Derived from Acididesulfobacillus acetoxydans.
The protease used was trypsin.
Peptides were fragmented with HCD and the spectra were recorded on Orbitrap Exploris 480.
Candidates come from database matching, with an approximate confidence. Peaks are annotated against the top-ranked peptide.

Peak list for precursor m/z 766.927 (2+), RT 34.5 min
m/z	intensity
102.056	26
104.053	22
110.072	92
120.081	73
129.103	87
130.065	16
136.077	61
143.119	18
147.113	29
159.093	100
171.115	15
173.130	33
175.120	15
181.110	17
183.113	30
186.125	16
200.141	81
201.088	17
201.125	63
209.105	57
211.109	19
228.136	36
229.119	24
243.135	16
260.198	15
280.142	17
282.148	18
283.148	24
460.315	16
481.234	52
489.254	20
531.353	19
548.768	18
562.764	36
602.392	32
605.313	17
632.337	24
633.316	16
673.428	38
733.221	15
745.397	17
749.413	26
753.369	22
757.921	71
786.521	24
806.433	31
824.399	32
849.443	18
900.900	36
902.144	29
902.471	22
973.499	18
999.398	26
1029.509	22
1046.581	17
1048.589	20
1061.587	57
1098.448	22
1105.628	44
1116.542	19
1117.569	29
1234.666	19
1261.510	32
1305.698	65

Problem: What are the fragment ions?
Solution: 147.113: y(1) +K, 260.198: y(2) +L, 460.315: y(4) +VT, 531.353: y(5) +A, 602.392: y(6) +A, 673.428: y(7) +A, 786.521: y(8) +L, 1105.628: y(11) +GDF, 1234.666: y(12) +E, 1305.698: y(13) +A, 228.136: b(2) +QV, 129.103: y(1)-H2O, 211.109: b(2)-NH3, 282.148: b(3)-NH3, 200.141: a(2), 757.921: parent-H2O^2+, 102.056: imm(E), 120.081: imm(F)

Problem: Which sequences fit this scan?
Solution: QVAEGDFLAAAVTLK
P(correct): 98%

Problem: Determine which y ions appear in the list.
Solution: y1, y2, y4, y5, y6, y7, y8, y11, y12 and y13.

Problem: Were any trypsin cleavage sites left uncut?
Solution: No missed sites.